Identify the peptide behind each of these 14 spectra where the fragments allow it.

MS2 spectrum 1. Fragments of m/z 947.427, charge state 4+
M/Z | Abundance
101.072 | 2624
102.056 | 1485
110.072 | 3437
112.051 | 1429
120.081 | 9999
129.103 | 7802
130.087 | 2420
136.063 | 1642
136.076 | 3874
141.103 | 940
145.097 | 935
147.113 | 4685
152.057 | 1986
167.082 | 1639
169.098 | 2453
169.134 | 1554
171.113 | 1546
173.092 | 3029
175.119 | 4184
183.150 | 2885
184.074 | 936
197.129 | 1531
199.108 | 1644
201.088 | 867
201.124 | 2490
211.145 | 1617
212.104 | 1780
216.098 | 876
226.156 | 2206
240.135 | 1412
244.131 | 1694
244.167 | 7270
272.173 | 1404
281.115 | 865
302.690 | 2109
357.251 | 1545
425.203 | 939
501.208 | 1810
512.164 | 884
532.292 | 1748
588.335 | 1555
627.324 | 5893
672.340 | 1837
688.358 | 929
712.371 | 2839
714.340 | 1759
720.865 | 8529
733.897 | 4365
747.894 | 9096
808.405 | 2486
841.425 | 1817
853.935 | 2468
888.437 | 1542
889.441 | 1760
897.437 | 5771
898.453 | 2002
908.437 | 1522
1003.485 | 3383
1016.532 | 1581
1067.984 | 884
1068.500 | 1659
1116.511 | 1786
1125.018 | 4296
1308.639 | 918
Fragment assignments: immonium Q 101.072; immonium E 102.056; y1-H2O 129.103; y1-NH3 130.087; y1 147.113; GAS internal 216.098; y2-H2O 226.156; AAP internal 240.135; y2 244.167; y3 357.251; PPTE internal 425.203; b7 627.324; y12++ 672.340; y6 688.358; b16++ 712.371; y13++ 720.865; b17++ 747.894; b19++ 853.935; b20-H3PO4++ 888.437; b22-H3PO4++ 1003.485; y9 1016.532; b23-H3PO4++ 1067.984; b24-H3PO4++ 1125.018
Potential peptides: {"RGIGAGDSRPGASLGAAPDS[Phospho]DDENPPTESQLSEDLPK": 0.90}
Monoisotopic mass: 3785.7017 Da
Intensity explained: 46%
Organism: Neurospora crassa

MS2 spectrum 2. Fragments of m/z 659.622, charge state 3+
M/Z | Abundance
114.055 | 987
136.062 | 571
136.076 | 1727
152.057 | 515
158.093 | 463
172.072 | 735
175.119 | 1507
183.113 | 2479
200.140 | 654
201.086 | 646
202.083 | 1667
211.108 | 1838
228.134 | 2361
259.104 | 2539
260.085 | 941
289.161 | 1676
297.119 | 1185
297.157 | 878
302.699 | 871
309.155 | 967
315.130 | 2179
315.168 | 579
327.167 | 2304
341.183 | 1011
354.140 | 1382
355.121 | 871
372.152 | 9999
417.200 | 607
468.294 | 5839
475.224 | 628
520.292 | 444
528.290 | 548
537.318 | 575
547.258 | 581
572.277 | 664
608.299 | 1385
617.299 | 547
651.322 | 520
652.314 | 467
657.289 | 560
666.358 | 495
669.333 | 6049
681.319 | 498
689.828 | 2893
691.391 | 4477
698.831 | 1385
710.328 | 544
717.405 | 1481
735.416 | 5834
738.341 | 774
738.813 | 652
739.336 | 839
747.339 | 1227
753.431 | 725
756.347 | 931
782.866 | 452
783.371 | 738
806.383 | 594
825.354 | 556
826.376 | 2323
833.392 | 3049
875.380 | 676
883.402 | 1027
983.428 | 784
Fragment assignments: immonium Y 136.076; y1-NH3 158.093; y1 175.119; a2 200.140; b2-NH3 211.108; b2 228.134; y3 289.161; b3-H2O 297.157; b3 315.168; y5 475.224; y6 572.277; y12-H3PO4++ 608.299; y7-H2O 651.322; y7-NH3 652.314; y12++ 657.289; y7 669.333; y13-H3PO4++ 689.828; y8-H3PO4 738.341; y13++ 738.813; y14-H3PO4++ 747.339; y15-H3PO4++ 782.866; y15-H3PO4++ 13C 783.371; y16-H3PO4++ 826.376; y16++ 875.380; y17-H3PO4++ 883.402
Potential peptides: {"LNSADYGYTRS[Phospho]PPGEGGR": 0.90, "LNSADYGYT[Phospho]RSPPGEGGR": 0.05}
The peaks do not settle the modification site.
Monoisotopic mass: 1975.8425 Da
Intensity explained: 34%
Organism: Neurospora crassa

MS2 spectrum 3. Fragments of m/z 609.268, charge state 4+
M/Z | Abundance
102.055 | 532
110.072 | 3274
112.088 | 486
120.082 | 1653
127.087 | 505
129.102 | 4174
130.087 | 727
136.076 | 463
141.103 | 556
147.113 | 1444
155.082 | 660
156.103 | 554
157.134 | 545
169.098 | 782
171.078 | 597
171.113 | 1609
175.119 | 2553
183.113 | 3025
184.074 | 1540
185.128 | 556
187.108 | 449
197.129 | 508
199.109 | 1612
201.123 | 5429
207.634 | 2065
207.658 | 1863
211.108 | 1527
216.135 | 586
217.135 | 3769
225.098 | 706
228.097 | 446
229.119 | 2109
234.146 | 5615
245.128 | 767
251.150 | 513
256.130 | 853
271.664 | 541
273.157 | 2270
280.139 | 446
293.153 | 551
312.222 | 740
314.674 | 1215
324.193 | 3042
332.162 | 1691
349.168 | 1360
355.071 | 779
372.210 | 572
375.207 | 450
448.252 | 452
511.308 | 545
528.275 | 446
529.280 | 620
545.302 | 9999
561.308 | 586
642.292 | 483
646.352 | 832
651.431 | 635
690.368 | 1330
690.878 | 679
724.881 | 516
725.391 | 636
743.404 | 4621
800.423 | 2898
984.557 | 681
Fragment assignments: a1 102.055; immonium H 110.072; immonium R-NH3 112.088; immonium F 120.082; y1-H2O 129.102; y1-NH3 130.087; AP-CO internal 141.103; y1 147.113; LA-CO internal 157.134; AP internal 169.098; TP-CO internal 171.113; LA internal 185.128; PV internal 197.129; TP internal 199.109; a2 201.123; b2-H2O 211.108; y2-H2O 216.135; PF-CO internal 217.135; b2 229.119; y2 234.146; PF internal 245.128; y6-H2O++ 314.674; b3-H2O 324.193; y3 349.168; y5-NH3 528.275; y5 545.302; y6 646.352
Potential peptides: {"EVLAPFS[Phospho]MS[Phospho]HTNGRTTPVDSK": 0.25, "EVLAPFS[Phospho]MSHT[Phospho]NGRTTPVDSK": 0.10, "EVLAPFS[Phospho]MSHTNGRTT[Phospho]PVDSK": 0.10, "EVLAPFSMS[Phospho]HT[Phospho]NGRTTPVDSK": 0.10, "something unlisted": 0.45}
The peaks do not settle the modification site.

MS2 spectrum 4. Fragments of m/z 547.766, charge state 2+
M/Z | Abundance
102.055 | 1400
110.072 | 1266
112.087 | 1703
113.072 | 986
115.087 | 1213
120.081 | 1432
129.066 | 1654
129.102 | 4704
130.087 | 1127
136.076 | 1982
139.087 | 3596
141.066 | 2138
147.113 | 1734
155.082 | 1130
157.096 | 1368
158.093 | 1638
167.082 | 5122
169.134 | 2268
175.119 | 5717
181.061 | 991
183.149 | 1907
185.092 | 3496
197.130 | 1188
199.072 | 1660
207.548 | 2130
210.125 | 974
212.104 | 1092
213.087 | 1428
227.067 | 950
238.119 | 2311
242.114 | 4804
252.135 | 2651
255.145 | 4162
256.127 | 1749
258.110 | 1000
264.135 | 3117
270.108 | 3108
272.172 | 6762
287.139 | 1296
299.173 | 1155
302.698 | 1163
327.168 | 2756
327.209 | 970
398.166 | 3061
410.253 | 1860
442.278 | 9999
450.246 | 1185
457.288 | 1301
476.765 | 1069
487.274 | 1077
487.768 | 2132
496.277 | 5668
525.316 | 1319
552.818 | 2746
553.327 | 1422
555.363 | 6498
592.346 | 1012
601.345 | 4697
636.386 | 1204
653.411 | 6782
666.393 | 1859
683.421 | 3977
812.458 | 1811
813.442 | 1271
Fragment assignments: immonium E 102.055; immonium R-NH3 112.087; y1-NH3 158.093; y1 175.119; b2-H3PO4 185.092; y2-NH3 255.145; y2 272.172; QLG internal 299.173; y4 442.278; y5 555.363; y6-NH3 666.393; y6 683.421; y7 812.458
Potential peptides: {"TT[Phospho]EQLGLPR": 0.65, "T[Phospho]TEQLGLPR": 0.35}
The peaks do not settle the modification site.
Organism: Neurospora crassa

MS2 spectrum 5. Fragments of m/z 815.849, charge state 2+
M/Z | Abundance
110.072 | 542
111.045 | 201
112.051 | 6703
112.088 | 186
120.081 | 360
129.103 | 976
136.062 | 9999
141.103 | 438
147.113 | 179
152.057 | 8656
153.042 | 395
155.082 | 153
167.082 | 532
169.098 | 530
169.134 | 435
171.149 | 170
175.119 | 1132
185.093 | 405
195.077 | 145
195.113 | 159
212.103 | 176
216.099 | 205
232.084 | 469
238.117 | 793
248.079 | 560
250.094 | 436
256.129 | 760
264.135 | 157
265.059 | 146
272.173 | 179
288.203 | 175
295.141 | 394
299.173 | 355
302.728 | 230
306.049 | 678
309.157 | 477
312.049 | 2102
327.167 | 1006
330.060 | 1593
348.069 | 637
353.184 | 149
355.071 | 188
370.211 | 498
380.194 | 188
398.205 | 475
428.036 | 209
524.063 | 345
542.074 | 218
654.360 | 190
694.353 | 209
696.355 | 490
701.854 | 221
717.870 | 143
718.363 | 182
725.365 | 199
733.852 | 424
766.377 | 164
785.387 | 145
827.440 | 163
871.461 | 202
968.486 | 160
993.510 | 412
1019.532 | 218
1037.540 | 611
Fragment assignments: immonium R-NH3 112.088; a2 141.103; b2 169.098; y1 175.119; b3-H2O 238.117; b3 256.129; y2 288.203; a4 299.173; b4-H2O 309.157; b4 327.167; a5 370.211; b5-H2O 380.194; b5 398.205; y9-H3PO4 871.461
Potential peptides: {"APSAAPS[Phospho]PAASS[Phospho]TSLR": 0.30, "APSAAPS[Phospho]PAAS[Phospho]STSLR": 0.25, "APSAAPS[Phospho]PAASSTS[Phospho]LR": 0.20, "APSAAPS[Phospho]PAASST[Phospho]SLR": 0.10}
The peaks do not settle the modification site.
Organism: Neurospora crassa

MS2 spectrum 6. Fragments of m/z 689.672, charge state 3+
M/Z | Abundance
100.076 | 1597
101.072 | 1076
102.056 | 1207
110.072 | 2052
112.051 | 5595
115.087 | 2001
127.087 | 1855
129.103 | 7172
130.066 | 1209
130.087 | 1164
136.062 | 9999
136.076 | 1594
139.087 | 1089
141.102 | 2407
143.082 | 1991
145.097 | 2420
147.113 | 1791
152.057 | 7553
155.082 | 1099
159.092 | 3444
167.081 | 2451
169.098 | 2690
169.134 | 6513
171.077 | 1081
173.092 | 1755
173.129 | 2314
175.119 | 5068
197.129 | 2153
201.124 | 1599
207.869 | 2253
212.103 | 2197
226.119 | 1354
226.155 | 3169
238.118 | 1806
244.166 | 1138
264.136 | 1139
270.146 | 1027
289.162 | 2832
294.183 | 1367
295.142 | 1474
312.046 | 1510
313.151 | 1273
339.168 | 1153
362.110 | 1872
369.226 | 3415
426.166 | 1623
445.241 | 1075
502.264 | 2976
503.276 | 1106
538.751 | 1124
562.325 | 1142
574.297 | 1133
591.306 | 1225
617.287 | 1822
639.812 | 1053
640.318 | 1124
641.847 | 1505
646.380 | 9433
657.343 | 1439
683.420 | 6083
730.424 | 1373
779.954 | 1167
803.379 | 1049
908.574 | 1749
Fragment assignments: a2 115.087; b2 143.082; y1 175.119; b3-H3PO4 212.103; PAT internal 270.146; b4-H3PO4 313.151; y12++ 646.380; y6 683.420; y14-H3PO4++ 730.424; y15-H3PO4++ 779.954; y8 908.574
Potential peptides: {"AAS[Phospho]TVS[Phospho]VPATNPKPSKPVR": 0.80, "AAST[Phospho]VS[Phospho]VPATNPKPSKPVR": 0.20}
The peaks do not settle the modification site.
Organism: Neurospora crassa

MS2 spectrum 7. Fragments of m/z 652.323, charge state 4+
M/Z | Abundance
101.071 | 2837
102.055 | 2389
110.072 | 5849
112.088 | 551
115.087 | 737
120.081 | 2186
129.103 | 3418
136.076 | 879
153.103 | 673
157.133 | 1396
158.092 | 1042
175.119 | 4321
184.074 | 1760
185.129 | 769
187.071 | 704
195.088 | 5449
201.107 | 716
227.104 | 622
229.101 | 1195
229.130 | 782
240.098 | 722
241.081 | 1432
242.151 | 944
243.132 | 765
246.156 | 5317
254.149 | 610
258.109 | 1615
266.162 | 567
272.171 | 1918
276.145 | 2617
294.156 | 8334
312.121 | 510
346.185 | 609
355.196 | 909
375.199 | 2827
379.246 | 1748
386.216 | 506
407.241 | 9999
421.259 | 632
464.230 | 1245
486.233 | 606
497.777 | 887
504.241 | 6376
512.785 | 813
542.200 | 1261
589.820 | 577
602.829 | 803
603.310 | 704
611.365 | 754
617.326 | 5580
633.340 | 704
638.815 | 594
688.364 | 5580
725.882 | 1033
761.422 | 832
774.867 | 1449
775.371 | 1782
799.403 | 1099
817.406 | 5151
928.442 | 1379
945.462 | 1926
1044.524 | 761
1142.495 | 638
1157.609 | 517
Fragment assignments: immonium Q 101.071; immonium E 102.055; immonium H 110.072; immonium R-NH3 112.088; AI-CO internal 157.133; y1-NH3 158.092; y1 175.119; AI internal 185.129; b2 195.088; PM-CO internal 201.107; PE internal 227.104; PM internal 229.101; y2-NH3 229.130; QE-H2O internal 240.098; IQ internal 242.151; IE internal 243.132; y2 246.156; QE internal 258.109; a3 266.162; b3-H2O 276.145; b3 294.156; PEK internal 355.196; y3 375.199; a4 379.246; b4 407.241; y8-H2O++ 464.230; y4-H2O 486.233; y4 504.241; b10-H3PO4++ 512.785; y5 617.326; b6 633.340; y6 688.364; b14-H3PO4++ 725.882; b14++ 774.867; b14++ 13C 775.371; y7 817.406; y8-NH3 928.442; y8 945.462; y21-H3PO4++ 1157.609
Potential peptides: {"HGVIPEKPPS[Phospho]PTPMIQEAIEEAR": 0.90, "HGVIPEKPPSPT[Phospho]PMIQEAIEEAR": 0.10}
The peaks do not settle the modification site.
Monoisotopic mass: 2605.2611 Da
Intensity explained: 79%
Organism: Neurospora crassa

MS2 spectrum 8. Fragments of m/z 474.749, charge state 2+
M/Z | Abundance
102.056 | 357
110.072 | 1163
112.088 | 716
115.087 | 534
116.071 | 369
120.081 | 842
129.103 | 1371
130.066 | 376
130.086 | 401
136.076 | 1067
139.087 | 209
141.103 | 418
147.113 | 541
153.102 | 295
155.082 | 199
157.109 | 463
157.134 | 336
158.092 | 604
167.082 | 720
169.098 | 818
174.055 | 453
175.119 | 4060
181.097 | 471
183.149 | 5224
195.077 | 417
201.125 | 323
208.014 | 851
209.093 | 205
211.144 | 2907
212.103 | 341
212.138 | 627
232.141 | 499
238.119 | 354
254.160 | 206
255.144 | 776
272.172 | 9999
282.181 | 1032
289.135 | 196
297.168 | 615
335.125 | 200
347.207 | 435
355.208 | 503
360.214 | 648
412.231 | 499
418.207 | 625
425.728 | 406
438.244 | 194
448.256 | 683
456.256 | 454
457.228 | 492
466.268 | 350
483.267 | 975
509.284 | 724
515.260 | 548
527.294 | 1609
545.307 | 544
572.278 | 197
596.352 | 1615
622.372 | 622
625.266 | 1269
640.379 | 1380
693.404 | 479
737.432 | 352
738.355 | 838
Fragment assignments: immonium R-NH3 112.088; y1-H2O 157.109; y1-NH3 158.092; y1 175.119; a2 183.149; b2 211.144; y2-H2O 254.160; y2-NH3 255.144; y2 272.172; PLA internal 282.181; y3-H3PO4 355.208; y7++ 418.207; y4-H3PO4 456.256; y5-H3PO4 527.294; y5 625.266; y6-H3PO4 640.379; y7-H3PO4 737.432; y6 738.355
Potential peptides: {"LPLATT[Phospho]PR": 0.98}
Monoisotopic mass: 947.4841 Da
Intensity explained: 57%
Organism: Neurospora crassa

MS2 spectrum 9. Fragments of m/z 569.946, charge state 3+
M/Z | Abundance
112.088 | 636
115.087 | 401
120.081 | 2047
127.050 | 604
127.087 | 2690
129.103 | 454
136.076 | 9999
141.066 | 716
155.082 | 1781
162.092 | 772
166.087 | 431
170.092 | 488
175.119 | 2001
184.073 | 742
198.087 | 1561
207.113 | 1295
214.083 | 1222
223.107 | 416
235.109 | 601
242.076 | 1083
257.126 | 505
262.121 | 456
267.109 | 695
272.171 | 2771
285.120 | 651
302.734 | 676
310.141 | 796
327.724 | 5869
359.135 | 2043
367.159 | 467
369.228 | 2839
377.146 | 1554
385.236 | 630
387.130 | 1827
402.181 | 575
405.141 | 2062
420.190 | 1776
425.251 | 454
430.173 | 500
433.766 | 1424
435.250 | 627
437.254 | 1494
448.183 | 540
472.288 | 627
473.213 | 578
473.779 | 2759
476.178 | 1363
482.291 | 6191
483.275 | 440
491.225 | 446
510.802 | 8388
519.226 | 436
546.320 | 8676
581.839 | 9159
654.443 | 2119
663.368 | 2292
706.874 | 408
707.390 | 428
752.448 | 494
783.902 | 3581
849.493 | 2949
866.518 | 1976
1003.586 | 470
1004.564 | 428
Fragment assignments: immonium R-NH3 112.088; GP-CO internal 127.087; immonium Y 136.076; b2-H3PO4 141.066; GP internal 155.082; y1 175.119; b3-H3PO4 198.087; YA-CO internal 207.113; YA internal 235.109; y2 272.171; b4-H3PO4 285.120; PPD internal 310.141; y5++ 327.724; GPPD internal 367.159; y6++ 385.236; y7-NH3++ 425.251; y7++ 433.766; b5-H3PO4 448.183; y8-NH3++ 473.779; y8++ 482.291; y9++ 510.802; b6-H3PO4 519.226; y10++ 546.320; y11++ 581.839; y5 654.443; y12++ 663.368; y13++ 706.874; y6-NH3 752.448; y7-NH3 849.493; y7 866.518; y9-NH3 1003.586
Potential peptides: {"AS[Phospho]GSYAAGPPDILRPR": 0.90, "ASGS[Phospho]YAAGPPDILRPR": 0.10}
The peaks do not settle the modification site.
Monoisotopic mass: 1706.8141 Da
Intensity explained: 70%
Organism: Neurospora crassa

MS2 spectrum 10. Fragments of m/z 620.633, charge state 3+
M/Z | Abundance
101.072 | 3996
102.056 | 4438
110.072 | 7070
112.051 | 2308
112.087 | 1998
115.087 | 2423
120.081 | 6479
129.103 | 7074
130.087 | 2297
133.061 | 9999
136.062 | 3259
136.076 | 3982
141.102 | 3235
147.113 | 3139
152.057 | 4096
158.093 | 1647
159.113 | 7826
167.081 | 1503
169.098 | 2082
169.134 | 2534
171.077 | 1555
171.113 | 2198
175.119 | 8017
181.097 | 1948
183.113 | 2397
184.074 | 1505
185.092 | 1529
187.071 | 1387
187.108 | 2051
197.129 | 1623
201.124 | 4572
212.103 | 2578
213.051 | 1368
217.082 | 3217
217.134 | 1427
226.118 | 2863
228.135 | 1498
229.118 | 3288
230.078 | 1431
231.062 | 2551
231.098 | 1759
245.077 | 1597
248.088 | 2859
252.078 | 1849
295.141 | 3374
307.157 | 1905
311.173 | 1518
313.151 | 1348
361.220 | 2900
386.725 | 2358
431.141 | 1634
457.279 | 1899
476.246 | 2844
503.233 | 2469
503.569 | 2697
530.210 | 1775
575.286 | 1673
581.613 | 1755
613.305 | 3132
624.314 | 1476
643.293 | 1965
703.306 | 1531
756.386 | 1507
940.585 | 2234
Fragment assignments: immonium Q 101.072; immonium E 102.056; y1 133.061; a2 201.124; b2 229.118; y2-H2O 230.078; y2-NH3 231.062; y2 248.088; b6 643.293; b7 756.386
Potential peptides: {"IDEGEVLQAVQTEVTDN": 0.90}
Monoisotopic mass: 1858.8796 Da
Intensity explained: 20%
Organism: Neurospora crassa

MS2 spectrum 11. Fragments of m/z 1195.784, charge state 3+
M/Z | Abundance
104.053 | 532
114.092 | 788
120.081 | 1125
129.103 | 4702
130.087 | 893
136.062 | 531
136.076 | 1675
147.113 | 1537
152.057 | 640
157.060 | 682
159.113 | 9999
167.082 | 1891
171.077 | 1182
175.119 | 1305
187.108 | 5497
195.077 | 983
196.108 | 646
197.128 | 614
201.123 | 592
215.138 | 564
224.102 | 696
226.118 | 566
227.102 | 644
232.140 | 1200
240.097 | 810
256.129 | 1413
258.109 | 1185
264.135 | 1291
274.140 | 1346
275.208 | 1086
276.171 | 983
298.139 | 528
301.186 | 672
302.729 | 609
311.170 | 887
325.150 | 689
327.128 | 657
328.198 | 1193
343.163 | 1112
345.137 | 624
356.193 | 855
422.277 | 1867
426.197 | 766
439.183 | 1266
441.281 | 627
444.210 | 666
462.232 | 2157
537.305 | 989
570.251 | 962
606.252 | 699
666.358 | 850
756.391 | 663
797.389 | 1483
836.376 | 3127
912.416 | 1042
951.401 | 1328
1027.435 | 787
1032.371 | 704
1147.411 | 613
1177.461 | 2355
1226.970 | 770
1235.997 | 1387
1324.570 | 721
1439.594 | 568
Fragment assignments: immonium M 104.053; immonium F 120.081; y1-H2O 129.103; y1-NH3 130.087; immonium Y 136.076; y1 147.113; a2 159.113; b2 187.108; PE internal 227.102; b3-H2O 256.129; b3 274.140; y2 275.208; FK internal 276.171; b4-H2O 343.163; y3 422.277; PPED internal 439.183; b5-H2O 444.210; y4 537.305; y10-H3PO4++ 606.252; y6 797.389; y7 912.416; y8 1027.435; y21-H3PO4++ 1235.997; y11-H3PO4 1324.570; y12-H3PO4 1439.594
Potential peptides: {"SVSSTSGMLS[Phospho]PPEDEGEYDDLS[Phospho]DDDMEDFKK": 0.70, "SVSSTS[Phospho]GMLSPPEDEGEYDDLS[Phospho]DDDMEDFKK": 0.10, "something unlisted": 0.20}
The peaks do not settle the modification site.

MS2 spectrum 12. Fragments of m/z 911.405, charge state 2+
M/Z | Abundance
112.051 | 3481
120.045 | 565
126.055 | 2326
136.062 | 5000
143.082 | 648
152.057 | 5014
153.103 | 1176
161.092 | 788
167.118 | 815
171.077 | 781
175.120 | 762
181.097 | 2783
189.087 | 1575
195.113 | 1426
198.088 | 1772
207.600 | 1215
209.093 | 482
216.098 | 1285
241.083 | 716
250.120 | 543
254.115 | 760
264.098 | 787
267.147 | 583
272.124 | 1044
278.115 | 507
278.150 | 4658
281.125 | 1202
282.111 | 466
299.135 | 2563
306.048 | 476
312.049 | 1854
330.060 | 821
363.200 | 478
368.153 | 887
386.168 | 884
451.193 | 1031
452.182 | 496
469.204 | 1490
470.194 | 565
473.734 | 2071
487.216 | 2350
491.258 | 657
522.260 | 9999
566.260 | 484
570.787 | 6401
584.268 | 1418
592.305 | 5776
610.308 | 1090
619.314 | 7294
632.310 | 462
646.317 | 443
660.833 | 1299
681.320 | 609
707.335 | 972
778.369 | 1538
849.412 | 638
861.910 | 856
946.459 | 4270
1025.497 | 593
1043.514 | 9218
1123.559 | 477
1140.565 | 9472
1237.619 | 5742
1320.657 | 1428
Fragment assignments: AA internal 143.082; a2 161.092; PP-CO internal 167.118; b2-H2O 171.077; y1 175.120; b2 189.087; PP internal 195.113; TN-H2O internal 198.088; TN internal 216.098; b3-H2O 272.124; y3 363.200; b4-H2O 386.168; y10++ 473.734; b5-H3PO4 487.216; y5 491.258; y11++ 522.260; y12++ 570.787; b6-H3PO4 584.268; y6 592.305; y13-H2O++ 610.308; y13++ 619.314; y14-H3PO4++ 660.833; b7-H3PO4 681.320; y7 707.335; y8 778.369; y9 849.412; y10 946.459; y11-H2O 1025.497; y11 1043.514; y12 1140.565; y13 1237.619; y14-H3PO4 1320.657
Potential peptides: {"TSTNT[Phospho]PPPPAADTGASTR": 0.98}
Monoisotopic mass: 1820.7942 Da
Intensity explained: 65%
Organism: Neurospora crassa

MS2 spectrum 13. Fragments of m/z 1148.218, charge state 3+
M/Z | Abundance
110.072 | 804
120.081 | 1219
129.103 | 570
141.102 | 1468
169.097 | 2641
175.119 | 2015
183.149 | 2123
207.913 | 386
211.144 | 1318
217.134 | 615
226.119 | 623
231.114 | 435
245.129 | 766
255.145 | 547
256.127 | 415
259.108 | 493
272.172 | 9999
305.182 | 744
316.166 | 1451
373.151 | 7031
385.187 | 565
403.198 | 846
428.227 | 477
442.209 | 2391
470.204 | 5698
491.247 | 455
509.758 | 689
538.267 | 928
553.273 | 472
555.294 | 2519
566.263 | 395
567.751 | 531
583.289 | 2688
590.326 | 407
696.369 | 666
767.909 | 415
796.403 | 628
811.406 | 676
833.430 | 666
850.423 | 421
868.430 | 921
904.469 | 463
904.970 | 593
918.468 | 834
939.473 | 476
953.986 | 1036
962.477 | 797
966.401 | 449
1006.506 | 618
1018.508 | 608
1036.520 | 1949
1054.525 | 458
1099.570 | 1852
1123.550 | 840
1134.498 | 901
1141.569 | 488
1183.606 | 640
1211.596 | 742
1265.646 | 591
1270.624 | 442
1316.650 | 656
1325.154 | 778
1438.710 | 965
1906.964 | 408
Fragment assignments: immonium H 110.072; immonium F 120.081; AP-CO internal 141.102; AP internal 169.097; y1 175.119; PL-CO internal 183.149; PL internal 211.144; PF-CO internal 217.134; PGA internal 226.119; a2 231.114; PF internal 245.129; y2-NH3 255.145; SPA internal 256.127; b2 259.108; y2 272.172; PFA internal 316.166; b3 373.151; PAFS internal 403.198; y4-H3PO4 428.227; a4 442.209; b4 470.204; a5 555.294; b5-NH3 566.263; y11++ 567.751; b5 583.289; PLIHE internal 590.326; b6 696.369; b14++ 796.403; y8-H3PO4 811.406; b7 833.430; y9-H3PO4 868.430; b16++ 918.468; y10-H3PO4 939.473; b17++ 953.986; b8 962.477; y9 966.401; y11-H3PO4 1036.520; y12-H3PO4 1123.550; y11 1134.498; b10 1265.646; y13-H3PO4 1270.624; y26-H3PO4++ 1325.154; y15-H3PO4 1438.710; b17 1906.964
Potential peptides: {"[Gln->pyro-Glu]-QFNPLIHEFRPGATPFAPAFSPAGPSQASS[Phospho]PR": 0.90, "[Gln->pyro-Glu]-QFNPLIHEFRPGATPFAPAFSPAGPSQAS[Phospho]SPR": 0.05}
The peaks do not settle the modification site.
Monoisotopic mass: 3441.6296 Da
Intensity explained: 83%
Organism: Neurospora crassa

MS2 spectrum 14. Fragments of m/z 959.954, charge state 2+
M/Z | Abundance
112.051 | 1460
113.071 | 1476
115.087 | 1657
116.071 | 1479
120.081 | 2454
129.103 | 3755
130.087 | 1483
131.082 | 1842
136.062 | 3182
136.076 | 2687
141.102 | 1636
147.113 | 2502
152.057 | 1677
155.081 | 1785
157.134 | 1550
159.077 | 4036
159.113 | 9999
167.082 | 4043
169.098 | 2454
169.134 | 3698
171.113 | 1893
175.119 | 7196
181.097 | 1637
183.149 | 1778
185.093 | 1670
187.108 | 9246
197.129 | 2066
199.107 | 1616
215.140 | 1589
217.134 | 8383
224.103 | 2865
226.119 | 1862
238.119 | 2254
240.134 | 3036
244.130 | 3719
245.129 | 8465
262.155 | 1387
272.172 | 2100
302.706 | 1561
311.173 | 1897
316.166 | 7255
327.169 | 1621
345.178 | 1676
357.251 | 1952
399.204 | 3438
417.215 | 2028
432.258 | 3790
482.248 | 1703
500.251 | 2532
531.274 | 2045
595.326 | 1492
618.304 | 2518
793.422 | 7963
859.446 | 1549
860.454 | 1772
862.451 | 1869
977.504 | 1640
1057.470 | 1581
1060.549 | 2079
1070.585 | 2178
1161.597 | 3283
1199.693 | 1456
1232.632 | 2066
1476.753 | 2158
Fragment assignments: immonium F 120.081; immonium Y 136.076; a2 159.113; b2-H2O 169.098; y1 175.119; b2 187.108; b3-H2O 226.119; b3 244.130; PFA internal 316.166; b4-H2O 327.169; b4 345.178; TPFA internal 417.215; y4 432.258; y5 595.326; y7 793.422; y8-H2O 862.451; y9 977.504; y10-H3PO4 1060.549; y11-H3PO4 1161.597; y12-H3PO4 1232.632; y14-H3PO4 1476.753
Potential peptides: {"SVGTPFATT[Phospho]PSPTYSVAR": 0.80, "SVGTPFATTPS[Phospho]PTYSVAR": 0.15}
The peaks do not settle the modification site.
Organism: Neurospora crassa

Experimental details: Origin (species): Neurospora crassa. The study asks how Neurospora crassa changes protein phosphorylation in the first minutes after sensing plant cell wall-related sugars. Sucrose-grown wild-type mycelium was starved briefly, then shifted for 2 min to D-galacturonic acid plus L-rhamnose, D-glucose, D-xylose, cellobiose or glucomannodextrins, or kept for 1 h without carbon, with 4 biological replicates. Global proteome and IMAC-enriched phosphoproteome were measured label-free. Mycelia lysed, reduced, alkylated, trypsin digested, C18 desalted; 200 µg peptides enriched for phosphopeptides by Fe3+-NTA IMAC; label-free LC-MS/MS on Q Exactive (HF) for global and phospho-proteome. Digest: trypsin.